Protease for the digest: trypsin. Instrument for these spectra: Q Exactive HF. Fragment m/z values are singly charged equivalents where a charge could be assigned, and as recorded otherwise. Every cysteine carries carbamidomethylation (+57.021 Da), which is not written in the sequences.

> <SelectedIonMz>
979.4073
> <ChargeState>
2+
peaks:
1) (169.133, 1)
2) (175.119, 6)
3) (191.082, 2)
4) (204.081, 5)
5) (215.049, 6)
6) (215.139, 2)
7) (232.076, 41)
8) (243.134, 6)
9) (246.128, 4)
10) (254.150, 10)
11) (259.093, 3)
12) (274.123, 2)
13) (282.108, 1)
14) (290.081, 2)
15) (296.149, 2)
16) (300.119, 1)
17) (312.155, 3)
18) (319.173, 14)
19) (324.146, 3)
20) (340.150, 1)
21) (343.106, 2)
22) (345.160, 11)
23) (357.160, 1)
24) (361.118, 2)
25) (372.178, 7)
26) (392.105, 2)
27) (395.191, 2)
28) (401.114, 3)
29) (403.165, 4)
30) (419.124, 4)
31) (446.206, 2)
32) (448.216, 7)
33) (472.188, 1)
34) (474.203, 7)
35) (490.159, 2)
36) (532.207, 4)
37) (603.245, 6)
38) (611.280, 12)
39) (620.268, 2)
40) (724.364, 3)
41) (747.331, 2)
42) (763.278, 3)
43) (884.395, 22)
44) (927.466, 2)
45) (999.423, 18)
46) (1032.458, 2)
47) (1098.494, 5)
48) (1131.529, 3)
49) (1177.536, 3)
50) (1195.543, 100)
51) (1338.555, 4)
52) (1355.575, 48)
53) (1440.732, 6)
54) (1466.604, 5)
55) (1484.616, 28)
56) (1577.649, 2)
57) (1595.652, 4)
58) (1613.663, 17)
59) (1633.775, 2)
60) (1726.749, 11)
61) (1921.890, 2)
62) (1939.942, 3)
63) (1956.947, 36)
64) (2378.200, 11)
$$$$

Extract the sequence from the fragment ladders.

For the precursor at m/z 979.4073 in charge state 2+, the neutral mass is 1956.800 Da.

y ladder, starting at 19.018 for water plus a proton, read from the C-terminus:
y1 175.119: +156.101 = R
y3 319.173: +144.054 = a gap that may be G + S (this step gives no order)
y4 448.216: +129.043 = E
y5 611.280: +163.064 = Y
y6 724.364: +113.084 = L/I
y7 884.395: +160.031 = C(+57.02)
y8 999.423: +115.028 = D
y9 1098.494: +99.071 = V
y10 1195.543: +97.049 = P
y11 1355.575: +160.032 = C(+57.02)
y12 1484.616: +129.041 = E
y13 1613.663: +129.047 = E
y14 1726.749: +113.086 = L/I
From: last y ion; to: whole peptide (MH+); difference: 231.06 = a gap that may be A + C(+57.02) (this step gives no order)

Reading from the N-terminal end, the b series starts at a proton (1.007):
b2 232.076: +231.069 = a gap that may be A + C(+57.02) (this step gives no order)
b3 345.160: +113.084 = L/I
b4 474.203: +129.043 = E
b5 603.245: +129.042 = E
b6 763.278: +160.033 = C(+57.02)

What the steps support is (231.069 Da)LEECPVDCLYE(144.054 Da)R; they leave the rest open. L is written for L/I.

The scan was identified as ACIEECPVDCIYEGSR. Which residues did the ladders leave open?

The gap of 231.069 is AC[Carbamidomethyl], calculated 231.068.
The gap of 144.054 is GS, calculated 144.053.
Its calculated mass is 1956.802 Da, and the precursor gives 1956.800.

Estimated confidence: 99%
Peak assignments: y1+ (175.119); a2+ (204.081); int IE-CO (215.139); b2+ (232.076); int IE (243.134); int CI-CO (246.128); int EE (259.093); int CI (274.123); int EC (290.081); int PVD (312.155); y3+ (319.173); b3+ (345.160); int CPV (357.160); int IEE (372.178); int EEC-H2O (401.114); int CIE (403.165); int EEC (419.124); a4+ (446.206); y4+ (448.216); int CPVD (472.188); b4+ (474.203); int CIEE (532.207); b5+ (603.245); y5+ (611.280); y6+ (724.364); b6+ (763.278); y7+ (884.395); y8+ (999.423); y9+ (1098.494); y10-H2O+ (1177.536); y10+ (1195.543); y11-NH3+ (1338.555); y11+ (1355.575); y12-H2O+ (1466.604); y12+ (1484.616); y13-H2O+ (1595.652); y13+ (1613.663); y14+ (1726.749)